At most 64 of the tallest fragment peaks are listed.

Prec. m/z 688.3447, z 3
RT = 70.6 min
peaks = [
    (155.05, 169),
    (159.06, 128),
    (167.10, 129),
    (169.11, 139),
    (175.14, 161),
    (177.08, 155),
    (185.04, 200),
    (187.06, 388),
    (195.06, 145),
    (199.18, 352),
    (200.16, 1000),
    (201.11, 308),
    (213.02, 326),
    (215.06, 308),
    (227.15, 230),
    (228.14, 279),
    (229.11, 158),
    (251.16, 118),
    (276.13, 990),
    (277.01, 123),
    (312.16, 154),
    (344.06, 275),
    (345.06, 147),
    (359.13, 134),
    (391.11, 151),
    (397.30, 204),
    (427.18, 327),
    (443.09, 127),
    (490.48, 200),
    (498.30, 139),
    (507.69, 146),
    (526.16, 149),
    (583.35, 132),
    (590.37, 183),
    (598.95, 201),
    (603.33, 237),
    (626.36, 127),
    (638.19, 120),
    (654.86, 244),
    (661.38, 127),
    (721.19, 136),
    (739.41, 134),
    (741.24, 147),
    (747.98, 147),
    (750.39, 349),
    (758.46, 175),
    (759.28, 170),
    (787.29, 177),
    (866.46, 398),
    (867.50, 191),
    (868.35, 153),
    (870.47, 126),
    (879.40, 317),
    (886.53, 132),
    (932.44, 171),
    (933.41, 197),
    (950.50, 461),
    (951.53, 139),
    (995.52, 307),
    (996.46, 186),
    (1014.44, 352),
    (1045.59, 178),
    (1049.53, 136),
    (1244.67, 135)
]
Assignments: 175.14 is y1 +R, 276.13 is y2 +T, 391.11 is y3 +D, 603.33 is y5 +IV, 750.39 is y6 +F, 879.40 is y7 +E, 950.50 is y8 +A, 1049.53 is y9 +V, 228.14 is b2 +(+57.02)-GL, 638.19 is b6, 739.41 is b7 +T, 1014.44 is b9 +FQ, 507.69 is b9²⁺, 787.29 is b14²⁺, 932.44 is y8-H2O, 933.41 is y8-NH3, 200.16 is a2, 951.53 is y8 isotope
Top candidate: (+57.02)-GLSEGHTFQVAEFIVDTR, 70%; alternatively none of these, 30%

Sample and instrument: The proteins underwent trypsin digestion. Fragmentation was done with HCD. Low-resolution MS/MS; allow 0.5 m/z on fragment masses.